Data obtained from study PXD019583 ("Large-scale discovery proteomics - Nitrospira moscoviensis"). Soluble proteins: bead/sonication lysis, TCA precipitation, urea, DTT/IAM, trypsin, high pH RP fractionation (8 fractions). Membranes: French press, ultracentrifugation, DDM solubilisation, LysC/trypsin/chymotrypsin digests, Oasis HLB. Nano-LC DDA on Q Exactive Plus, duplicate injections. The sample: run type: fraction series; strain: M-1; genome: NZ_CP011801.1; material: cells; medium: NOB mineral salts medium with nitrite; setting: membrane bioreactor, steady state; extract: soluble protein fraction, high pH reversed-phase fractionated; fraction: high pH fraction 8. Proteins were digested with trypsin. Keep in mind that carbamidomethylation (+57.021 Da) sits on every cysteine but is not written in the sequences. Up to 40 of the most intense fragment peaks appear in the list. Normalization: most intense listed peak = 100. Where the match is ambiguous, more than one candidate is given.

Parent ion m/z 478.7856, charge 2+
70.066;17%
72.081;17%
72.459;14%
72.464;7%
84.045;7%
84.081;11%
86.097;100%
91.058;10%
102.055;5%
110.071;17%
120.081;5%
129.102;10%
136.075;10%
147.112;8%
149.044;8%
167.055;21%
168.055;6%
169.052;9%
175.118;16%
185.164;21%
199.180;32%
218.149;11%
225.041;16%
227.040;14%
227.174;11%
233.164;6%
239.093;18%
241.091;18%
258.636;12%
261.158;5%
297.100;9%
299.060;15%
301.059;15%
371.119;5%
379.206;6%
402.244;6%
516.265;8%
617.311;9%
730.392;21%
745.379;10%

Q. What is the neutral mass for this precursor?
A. 955.557 Da [(m/z − 1.00728) × 2].

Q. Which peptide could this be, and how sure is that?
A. LILTHGFR
Est. probability: 0.99

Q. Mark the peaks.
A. imm(L/I) (86.10) | imm(H) (110.07) | imm(F) (120.08) | y1 (175.12) | a2 (199.18) | b2 (227.17) | y4++ (258.64) | y3 (379.21) | y4 (516.27) | y5 (617.31) | y6 (730.39)

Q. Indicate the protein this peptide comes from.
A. Toxin-antitoxin system, toxin component, RelE family (NITMOv2_1378, A0A0K2GA31), residues 97 to 104.